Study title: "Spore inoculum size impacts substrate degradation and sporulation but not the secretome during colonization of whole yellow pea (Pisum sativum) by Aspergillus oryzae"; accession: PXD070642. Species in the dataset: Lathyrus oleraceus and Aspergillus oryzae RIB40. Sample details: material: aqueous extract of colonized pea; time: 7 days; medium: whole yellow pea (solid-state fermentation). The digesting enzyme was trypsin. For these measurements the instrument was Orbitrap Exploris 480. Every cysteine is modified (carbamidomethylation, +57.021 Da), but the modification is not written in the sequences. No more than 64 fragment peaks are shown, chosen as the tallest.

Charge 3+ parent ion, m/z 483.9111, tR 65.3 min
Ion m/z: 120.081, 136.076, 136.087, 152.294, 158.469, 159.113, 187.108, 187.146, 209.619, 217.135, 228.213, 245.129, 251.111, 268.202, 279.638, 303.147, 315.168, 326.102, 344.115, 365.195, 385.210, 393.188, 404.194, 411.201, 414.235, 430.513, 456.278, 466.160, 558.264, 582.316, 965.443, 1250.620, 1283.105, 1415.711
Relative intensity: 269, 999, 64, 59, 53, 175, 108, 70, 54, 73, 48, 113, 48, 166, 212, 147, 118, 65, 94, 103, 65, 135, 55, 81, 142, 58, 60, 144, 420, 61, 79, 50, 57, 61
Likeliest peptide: SVQVAPFYPGTHF
Reliability: firm
Modified residues: none
Elemental formula: C70H96N16O18
Monoisotopic mass: 1448.7089 Da
Mass error: +1.8 ppm
Share of listed intensity explained: 69%
Backbone bonds with an ion: 8 of 12
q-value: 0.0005
Species: Aspergillus oryzae
Cleavage: one end was not made by the enzyme
Residues whose order the peaks leave open: S1-V2, F7-Y8, P9-G10, H12-F13
Fragment matches: immonium F = 120.081, immonium Y = 136.076, a2 = 159.113, b2 = 187.108, internal PF-CO = 217.135, internal PF = 245.129, y5++ = 279.638, y2 = 303.147, b3 = 315.168, internal PGTH = 393.188, y3 = 404.194, b4 = 414.235, y5 = 558.264, b6 = 582.316, y8 = 965.443